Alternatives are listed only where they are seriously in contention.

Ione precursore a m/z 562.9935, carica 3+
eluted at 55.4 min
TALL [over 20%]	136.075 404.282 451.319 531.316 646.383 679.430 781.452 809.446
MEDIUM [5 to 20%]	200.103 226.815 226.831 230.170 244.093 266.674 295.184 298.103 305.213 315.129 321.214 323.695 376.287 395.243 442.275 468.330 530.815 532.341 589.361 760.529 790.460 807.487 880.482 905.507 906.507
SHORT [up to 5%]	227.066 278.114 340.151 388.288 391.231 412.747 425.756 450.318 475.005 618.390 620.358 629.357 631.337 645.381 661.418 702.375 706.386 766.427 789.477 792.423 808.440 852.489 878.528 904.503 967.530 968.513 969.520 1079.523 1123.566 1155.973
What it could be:
* (tmtpro)-VQGGYAQDLK(tmtpro) [near certain]
PTMs: a TMTpro tag on the N-terminus and a TMTpro tag on K10
Theoretical neutral mass: 1685.9598 Da
Precursor error: -0.6 ppm
Explained intensity: 68%
Bond coverage: 9 of 9
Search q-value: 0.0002
Source protein: Uncharacterized protein (Bd3133, Q6MIM1)
Residues: 87-96
Observed mass: 1685.959 Da
Residues the ladder does not order: none
Peak identities:
  451.319 y1
  679.430 y3
  807.487 y4
  878.528 y5
  404.282 b1
  532.341 b2
  589.361 b3
  646.383 b4
  809.446 b5
  880.482 b6
  1123.566 b8
  661.418 y3-18
  789.477 y4-18
  790.460 y4-17
  395.243 y4-18^2+
  629.357 b4-17
  792.423 b5-17
  376.287 a1
  618.390 a4
  781.452 a5
  852.489 a6
  200.103 int(AQ)
  244.093 int(QD)
  278.114 int(GGY)
  315.129 int(AQD)
  136.075 imm. Y
  305.213 intact tag

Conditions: This one is from Bdellovibrio bacteriovorus HD100. Recorded for this sample: strain: HD100 and K-12 MG1655; material: cell pellet; genotype: wild type; medium: Ca/HEPES buffer. Proteolysis: trypsin. Instrument: Orbitrap Fusion Lumos.